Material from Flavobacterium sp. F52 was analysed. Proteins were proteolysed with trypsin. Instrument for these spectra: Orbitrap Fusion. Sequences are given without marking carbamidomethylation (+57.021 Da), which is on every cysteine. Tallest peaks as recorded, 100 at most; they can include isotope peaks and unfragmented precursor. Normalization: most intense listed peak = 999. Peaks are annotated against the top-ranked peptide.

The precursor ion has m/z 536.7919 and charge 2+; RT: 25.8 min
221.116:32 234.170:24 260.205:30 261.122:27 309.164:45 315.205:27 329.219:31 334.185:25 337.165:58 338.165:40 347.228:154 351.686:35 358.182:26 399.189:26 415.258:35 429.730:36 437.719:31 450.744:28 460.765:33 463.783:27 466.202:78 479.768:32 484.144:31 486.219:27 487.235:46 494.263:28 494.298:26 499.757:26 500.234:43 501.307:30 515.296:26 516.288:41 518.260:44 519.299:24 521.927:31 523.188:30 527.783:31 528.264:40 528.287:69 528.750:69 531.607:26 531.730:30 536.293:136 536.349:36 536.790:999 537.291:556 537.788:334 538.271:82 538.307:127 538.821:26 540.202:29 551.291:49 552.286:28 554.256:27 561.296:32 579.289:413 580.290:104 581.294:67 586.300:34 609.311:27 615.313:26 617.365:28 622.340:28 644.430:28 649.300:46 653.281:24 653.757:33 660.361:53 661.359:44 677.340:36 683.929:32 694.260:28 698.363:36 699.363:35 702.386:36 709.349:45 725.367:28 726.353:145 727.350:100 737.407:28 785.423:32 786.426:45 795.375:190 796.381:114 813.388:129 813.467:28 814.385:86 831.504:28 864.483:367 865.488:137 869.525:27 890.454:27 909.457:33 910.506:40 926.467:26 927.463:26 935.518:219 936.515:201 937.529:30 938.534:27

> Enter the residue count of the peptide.
It has 10 residues.

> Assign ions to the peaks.
- 536.790: prec^2
- 537.291: prec^2 M+1
- 579.289: b6
- 864.483: y8
- 537.788: prec^2 M+2
- 935.518: y9
- 936.515: y9 M+1
- 795.375: b8-H2O
- 347.228: y3
- 726.353: b7
- 865.488: y8 M+1
- 813.388: b8
- 796.381: b8-H2O M+1
- 580.290: b6 M+1
- 727.350: b7 M+1
- 814.385: b8 M+1
- 466.202: b5
- 581.294: b6 M+2
- 337.165: b4
- 551.291: a6
- 309.164: a4
- 698.363: a7
- 329.219: y3-H2O
- 527.783: prec-H2O^2
- 494.298: y4
- 926.467: b9
- 927.463: b9 M+1

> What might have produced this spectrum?
#1 HAGAELFSLK (0.85)
#2 HAGAELFSIK (0.15)

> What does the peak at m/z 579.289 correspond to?
The annotation at m/z 579.289 is b6, which stands for the first 6 residues (HAGAEL), charge 1+.